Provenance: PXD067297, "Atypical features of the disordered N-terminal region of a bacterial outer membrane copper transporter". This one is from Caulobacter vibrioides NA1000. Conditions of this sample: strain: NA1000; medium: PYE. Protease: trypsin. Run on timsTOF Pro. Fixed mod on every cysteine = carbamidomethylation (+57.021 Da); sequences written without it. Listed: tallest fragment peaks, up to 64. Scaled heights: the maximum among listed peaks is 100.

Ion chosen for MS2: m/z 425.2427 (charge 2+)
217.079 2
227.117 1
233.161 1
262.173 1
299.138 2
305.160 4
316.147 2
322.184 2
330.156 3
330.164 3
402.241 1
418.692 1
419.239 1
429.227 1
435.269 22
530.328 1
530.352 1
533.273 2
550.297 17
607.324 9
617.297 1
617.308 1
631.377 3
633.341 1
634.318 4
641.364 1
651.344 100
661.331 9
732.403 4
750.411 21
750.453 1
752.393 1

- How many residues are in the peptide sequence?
  7 residues in total.

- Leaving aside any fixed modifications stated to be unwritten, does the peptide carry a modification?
  No modifications to list.

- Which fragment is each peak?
  322.184: y2 | 435.269: y3 | 550.297: y4 | 651.344: y5 | 750.411: y6 | 305.160: y2-NH3 | 533.273: y4-NH3 | 634.318: y5-NH3 | 732.403: y6-H2O | 217.079: int(TD) | 316.147: int(VTD) | 330.164: int(TDI)

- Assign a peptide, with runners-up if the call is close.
  VVTDIFR (confidence 99%)

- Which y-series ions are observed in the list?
  y2, y3, y4, y5 and y6.

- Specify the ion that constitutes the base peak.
  The annotation at m/z 651.344 is y5, which stands for the last 5 residues (TDIFR), charge 1+.

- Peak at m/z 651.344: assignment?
  At m/z 651.344: y5, corresponding to the last 5 residues (TDIFR), charge 1+.